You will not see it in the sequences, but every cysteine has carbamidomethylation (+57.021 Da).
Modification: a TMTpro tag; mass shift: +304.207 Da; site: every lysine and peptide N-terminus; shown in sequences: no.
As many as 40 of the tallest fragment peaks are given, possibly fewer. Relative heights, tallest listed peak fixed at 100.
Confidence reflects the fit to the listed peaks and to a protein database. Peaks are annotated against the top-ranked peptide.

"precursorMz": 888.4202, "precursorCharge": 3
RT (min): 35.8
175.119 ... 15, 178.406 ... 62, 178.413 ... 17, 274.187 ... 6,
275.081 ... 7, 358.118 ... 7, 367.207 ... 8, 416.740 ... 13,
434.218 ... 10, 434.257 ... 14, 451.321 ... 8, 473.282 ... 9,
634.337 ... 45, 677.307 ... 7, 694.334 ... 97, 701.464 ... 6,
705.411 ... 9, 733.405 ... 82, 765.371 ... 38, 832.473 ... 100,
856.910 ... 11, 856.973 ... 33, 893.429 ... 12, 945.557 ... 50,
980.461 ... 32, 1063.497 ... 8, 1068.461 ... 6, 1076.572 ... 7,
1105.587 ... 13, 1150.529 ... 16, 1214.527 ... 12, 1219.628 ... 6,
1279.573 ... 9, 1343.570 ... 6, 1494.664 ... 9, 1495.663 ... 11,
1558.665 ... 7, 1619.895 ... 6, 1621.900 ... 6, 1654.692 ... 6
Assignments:
ion	m/z
y1	175.12
y2	274.19
y3	434.22
y5	694.33
y6	765.37
y7	893.43
y8	980.46
y10	1214.53
y11	1343.57
y14	1558.67
b1	434.26
b3	634.34
b4	733.41
b5	832.47
b6	945.56
b7	1105.59
b9	1219.63
y5-NH3	677.31
y9-CH4SO	1063.50
y10-CH4SO	1150.53
y11-CH4SO	1279.57
y14-CH4SO	1494.66
y15-CH4SO	1654.69
a4	705.41
int CGG	275.08
y14-CH4SO 13C	1495.66
Sequence: EAEVVLCGGTESM(+15.99)SQAPYCVR
Estimated probability: 0.99
Modifications: oxidation on M13
Calculated mass: 2662.2362 Da
Precursor mass error: +1.0 ppm
Explained intensity: 76%
Cleavages seen: 16 of 20
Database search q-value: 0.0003
From protein: 3-ketoacyl-CoA thiolase, mitochondrial (ACAA2, P42765)
Location: 110-130
Organism: Homo sapiens
Precursor neutral mass: 2662.239 Da

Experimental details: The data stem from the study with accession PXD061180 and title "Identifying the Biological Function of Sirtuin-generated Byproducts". Sample organism: Homo sapiens. Sample conditions: strain: HCT116; material: cell lysate; extract: soluble fraction after 48-58 °C heat gradient; multiplexed treatments: water control, O-acetyl-ADP-ribose, ADP-ribose, nicotinamide, NAD, AMP (1 mM each). The protease used was trypsin. Instrument = Orbitrap Fusion Lumos; fragmentation = HCD.